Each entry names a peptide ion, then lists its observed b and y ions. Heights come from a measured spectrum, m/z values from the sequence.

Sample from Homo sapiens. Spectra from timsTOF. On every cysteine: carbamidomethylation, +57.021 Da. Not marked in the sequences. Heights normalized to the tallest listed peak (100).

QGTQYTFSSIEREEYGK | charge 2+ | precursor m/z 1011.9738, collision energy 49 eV
367.198 66 y3
415.194 83 b4
578.257 100 b5
679.305 58 b6
781.384 53 y6
910.427 35 y7
1110.543 47 y9
1197.575 47 y10
1344.643 69 y11
1445.691 62 y12
1608.754 27 y13

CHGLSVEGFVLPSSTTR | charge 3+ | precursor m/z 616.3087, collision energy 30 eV
381.211 61 y7 2+
420.687 52 b8 2+
464.246 34 y4
543.755 50 b10 2+
551.278 39 y5
555.234 33 b5
597.312 55 y11 2+
600.298 16 b11 2+
648.331 100 y6
654.303 48 b6
761.415 38 y7
783.345 60 b7
786.380 38 b15 2+
840.367 61 b8
860.484 51 y8
987.435 55 b9
1007.552 48 y9
1064.573 63 y10
1086.504 71 b10
1193.616 21 y11
1199.588 15 b11

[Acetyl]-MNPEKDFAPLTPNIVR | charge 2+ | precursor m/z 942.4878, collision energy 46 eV
598.367 26 y5
699.415 41 y6
812.499 18 y7
904.387 23 b7
909.552 100 y8
980.589 26 y9
1127.657 6 y10
1242.684 43 y11